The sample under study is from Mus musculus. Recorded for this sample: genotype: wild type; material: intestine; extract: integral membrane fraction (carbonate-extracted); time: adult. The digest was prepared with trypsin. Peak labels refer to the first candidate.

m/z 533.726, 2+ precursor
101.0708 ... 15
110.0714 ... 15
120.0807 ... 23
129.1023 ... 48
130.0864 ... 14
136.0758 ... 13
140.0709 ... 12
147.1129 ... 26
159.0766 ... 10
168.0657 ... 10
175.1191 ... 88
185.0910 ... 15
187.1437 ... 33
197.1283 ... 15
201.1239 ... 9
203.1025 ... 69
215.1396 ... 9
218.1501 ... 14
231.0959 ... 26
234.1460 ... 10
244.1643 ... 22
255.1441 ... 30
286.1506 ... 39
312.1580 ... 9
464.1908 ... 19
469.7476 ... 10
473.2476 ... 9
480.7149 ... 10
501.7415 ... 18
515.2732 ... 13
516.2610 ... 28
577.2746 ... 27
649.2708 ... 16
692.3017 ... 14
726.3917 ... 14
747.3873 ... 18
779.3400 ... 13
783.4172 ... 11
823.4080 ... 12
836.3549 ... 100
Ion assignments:
mz,ion
836.3549,y7
175.1191,y1
203.1025,a2
577.2746,y4
231.0959,b2
464.1908,y3
692.3017,y5
779.3400,y6
Peptide call: TEGSDLC[Propionamide]DR (75%)